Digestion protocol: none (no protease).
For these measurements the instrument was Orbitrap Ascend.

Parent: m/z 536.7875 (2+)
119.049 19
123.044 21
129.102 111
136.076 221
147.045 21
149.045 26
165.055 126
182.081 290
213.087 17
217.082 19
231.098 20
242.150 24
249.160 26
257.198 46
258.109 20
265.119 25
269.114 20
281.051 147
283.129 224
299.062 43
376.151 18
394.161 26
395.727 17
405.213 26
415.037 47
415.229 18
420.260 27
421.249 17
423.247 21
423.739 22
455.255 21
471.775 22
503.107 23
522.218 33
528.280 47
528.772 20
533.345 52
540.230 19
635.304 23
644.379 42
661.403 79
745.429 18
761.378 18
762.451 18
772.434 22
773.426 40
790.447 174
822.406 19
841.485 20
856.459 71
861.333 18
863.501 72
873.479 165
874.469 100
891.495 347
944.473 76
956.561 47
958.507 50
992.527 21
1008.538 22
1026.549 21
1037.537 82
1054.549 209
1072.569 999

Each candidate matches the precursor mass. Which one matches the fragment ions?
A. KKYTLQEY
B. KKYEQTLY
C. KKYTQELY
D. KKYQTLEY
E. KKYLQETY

Result: E, KKYLQETY.

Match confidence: 0.99
Fragment ions: 182.081 -> y1 +Y | 283.129 -> y2 +T | 540.230 -> y4 +QE | 944.473 -> y7 +KYL | 257.198 -> b2 +KK | 420.260 -> b3 +Y | 533.345 -> b4 +L | 661.403 -> b5 +Q | 790.447 -> b6 +E | 395.727 -> b6++ | 891.495 -> b7 +T | 265.119 -> y2-H2O | 394.161 -> y3-H2O | 522.218 -> y4-H2O | 635.304 -> y5-H2O | 644.379 -> b5-NH3 | 772.434 -> b6-H2O | 773.426 -> b6-NH3 | 873.479 -> b7-H2O | 874.469 -> b7-NH3 | 762.451 -> a6 | 863.501 -> a7 | 528.280 -> parent-NH3++ | 1072.569 -> parent | 213.087 -> int. ET-H2O | 231.098 -> int. ET | 242.150 -> int. LQ | 258.109 -> int. QE | 405.213 -> int. YLQ | 136.076 -> Y immonium